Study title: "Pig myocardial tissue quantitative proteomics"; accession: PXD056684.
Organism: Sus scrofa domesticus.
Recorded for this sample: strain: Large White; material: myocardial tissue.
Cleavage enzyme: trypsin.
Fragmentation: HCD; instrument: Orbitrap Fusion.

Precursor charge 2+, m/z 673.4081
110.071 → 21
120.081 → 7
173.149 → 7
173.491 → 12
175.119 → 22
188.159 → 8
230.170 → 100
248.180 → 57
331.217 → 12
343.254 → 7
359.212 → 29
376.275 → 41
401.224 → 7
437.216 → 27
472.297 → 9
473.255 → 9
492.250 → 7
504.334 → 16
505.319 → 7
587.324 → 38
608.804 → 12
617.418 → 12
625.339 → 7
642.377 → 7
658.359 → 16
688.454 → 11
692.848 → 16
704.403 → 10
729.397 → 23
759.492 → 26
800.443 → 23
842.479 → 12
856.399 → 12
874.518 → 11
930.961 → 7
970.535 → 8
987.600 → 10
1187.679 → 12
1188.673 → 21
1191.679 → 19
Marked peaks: 230.17 is tag ion, 331.22 is a1, 359.21 is b1, 376.28 is y1, 472.30 is b2, 504.33 is y2, 587.32 is b3, 617.42 is y3, 658.36 is b4, 688.45 is y4, 729.40 is b5, 759.49 is y5, 842.48 is b6, 874.52 is y6, 970.54 is b7, 987.60 is y7
Best match: (tmt)-EIDAALQK(tmt) 99%
Mods: a TMT 6/10/11-plex tag on the N-terminus and a TMT 6/10/11-plex tag on K8 | Error: -0.2 ppm | Matched intensity: 52% | Bond coverage: 7 of 7 | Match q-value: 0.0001 | Precursor neutral mass: 1344.802 Da | Order not fixed by the main ion series: none